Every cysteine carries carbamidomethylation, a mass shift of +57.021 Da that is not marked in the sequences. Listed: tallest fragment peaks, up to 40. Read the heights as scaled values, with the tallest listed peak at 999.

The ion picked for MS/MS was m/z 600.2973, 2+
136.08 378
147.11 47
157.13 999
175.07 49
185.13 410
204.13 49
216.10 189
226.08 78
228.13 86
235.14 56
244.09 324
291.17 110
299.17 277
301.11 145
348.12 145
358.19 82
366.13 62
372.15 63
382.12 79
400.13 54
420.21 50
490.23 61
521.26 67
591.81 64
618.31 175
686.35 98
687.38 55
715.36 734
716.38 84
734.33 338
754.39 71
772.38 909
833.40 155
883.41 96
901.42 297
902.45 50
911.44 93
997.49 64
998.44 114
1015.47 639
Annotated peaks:
- 147.11: y1
- 204.13: y2
- 291.17: y3
- 420.21: y4
- 618.31: y6
- 715.36: y7
- 358.19: y7^2+
- 772.38: y8
- 901.42: y9
- 1015.47: y10
- 185.13: b2
- 299.17: b3
- 883.41: y9-18
- 998.44: y10-17
- 157.13: a2
- 216.10: int(NE-28)
- 226.08: int(NE-18)
- 228.13: int(IN)
- 244.09: int(NE)
- 301.11: int(NEG)
Hits:
#1 AINEGPPTESGK (0.99)
Modifications: none
Calculated mass: 1198.5830 Da
Mass error: -2.4 ppm
From protein: Smoothelin-like protein 1 (SMTNL1, A8MU46)
Protein positions: 41-52
Measured neutral mass: 1198.580 Da
Order taken from the database: A1-I2, P7-T8

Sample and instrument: Sample: Homo sapiens. Peptides were generated by digestion with trypsin. The fragments were produced by HCD.